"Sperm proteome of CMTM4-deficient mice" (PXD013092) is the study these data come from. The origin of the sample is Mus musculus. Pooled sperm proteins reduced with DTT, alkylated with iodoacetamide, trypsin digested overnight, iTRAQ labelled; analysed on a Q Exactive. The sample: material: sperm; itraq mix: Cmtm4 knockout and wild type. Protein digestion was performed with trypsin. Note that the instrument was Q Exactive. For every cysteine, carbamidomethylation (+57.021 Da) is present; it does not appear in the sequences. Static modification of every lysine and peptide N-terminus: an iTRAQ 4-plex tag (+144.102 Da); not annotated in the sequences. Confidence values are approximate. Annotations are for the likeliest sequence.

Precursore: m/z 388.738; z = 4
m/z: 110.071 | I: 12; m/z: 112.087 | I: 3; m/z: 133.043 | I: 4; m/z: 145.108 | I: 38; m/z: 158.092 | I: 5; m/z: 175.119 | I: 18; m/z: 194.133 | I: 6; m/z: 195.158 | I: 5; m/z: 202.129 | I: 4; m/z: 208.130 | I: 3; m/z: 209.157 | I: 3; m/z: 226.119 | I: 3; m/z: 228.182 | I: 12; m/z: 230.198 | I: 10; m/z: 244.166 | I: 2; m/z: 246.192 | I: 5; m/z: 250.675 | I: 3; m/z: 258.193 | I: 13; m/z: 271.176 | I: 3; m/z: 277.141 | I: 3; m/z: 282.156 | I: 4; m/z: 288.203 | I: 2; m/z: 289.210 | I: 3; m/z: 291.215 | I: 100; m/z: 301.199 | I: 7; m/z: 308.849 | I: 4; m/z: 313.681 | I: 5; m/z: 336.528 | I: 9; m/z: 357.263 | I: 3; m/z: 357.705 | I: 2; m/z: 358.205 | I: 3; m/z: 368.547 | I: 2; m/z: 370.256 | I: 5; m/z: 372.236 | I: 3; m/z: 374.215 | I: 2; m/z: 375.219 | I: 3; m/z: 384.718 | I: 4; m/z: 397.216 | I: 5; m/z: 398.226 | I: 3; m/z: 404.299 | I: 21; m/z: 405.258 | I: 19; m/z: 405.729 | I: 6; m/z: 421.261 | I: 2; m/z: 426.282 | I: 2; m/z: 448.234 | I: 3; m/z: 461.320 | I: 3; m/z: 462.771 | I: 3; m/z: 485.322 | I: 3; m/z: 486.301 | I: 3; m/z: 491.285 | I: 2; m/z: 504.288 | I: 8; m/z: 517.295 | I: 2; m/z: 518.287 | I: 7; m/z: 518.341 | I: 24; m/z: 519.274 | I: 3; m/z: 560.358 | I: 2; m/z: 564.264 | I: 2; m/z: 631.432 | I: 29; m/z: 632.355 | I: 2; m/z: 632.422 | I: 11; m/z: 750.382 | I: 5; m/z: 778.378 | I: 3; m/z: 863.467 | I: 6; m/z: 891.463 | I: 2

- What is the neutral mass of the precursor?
  Computed: 1550.923 Da. Method: (m/z − 1.00728) × 4.

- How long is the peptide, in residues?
  Number of residues: 10.

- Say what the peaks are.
  291.22: y1 +K; 404.30: y2 +L; 258.19: b1 +I; 357.26: b2 +V; 517.30: b3 +C; 405.73: b5 2+ +HR; 518.29: b7 2+ +PQ; 397.22: b5-NH3 2+; 230.20: a1; 226.12: internal PQ; 110.07: imm. H; 112.09: imm. R-NH3; 133.04: imm. C(cam); 145.11: cleaved tag

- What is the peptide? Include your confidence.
  IVCHRPQILK (prob. 0.90)

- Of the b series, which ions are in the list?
  b1, b2, b3, b5 and b7.

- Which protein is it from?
  Zona pellucida sperm-binding protein 3 receptor (Zp3r, G3X970), residues 221 to 230.